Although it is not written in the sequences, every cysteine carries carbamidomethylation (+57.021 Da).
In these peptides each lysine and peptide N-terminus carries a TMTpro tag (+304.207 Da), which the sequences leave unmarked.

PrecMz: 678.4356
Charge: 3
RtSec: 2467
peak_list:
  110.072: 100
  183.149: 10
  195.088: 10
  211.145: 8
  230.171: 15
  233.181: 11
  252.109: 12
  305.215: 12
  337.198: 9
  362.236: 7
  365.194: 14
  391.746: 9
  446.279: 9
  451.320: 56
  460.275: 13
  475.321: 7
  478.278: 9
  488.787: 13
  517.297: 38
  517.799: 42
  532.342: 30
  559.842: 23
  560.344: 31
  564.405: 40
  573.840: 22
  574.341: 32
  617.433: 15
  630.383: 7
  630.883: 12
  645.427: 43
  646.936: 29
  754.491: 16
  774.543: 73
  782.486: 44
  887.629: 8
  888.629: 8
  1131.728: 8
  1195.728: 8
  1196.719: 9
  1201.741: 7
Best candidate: GIGIHHGGLLPILK [99%]
Modified residues: only the fixed ones; Elemental formula: C83[13C]14H163N21[15N]4O21; Precursor mass error: +2.1 ppm; Share of listed intensity explained: 76%; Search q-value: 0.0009; Protein match: Exosome RNA helicase MTR4 (MTREX, P42285); Precursor neutral mass: 2032.285 Da
Identified fragments:
imm(H): 110.072
y4: 774.543
y1: 451.320
b5: 782.486
b4: 645.427
b8++ isotope: 517.799
y2: 564.405
b8++: 517.297
b3: 532.342
b9++: 573.840
a5: 754.491
a4: 617.433
HGGL internal: 365.194
b6++: 460.275
b7++: 488.787
HGG internal: 252.109
cleaved tag: 305.215
LP-CO internal: 183.149
HG internal: 195.088
b5++: 391.746
y5 isotope: 888.629
y5: 887.629
LP internal: 211.145
b10++: 630.383
b1: 362.236
b2: 475.321

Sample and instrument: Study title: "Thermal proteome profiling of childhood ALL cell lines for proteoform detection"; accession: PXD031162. Organism of origin: Homo sapiens. The sample: material: cells; health: childhood B cell precursor acute lymphoblastic leukemia; extract: soluble protein after heat treatment; fraction: 57. Proteins were cut into peptides with trypsin. MS/MS on Q Exactive HF, fragmentation by HCD.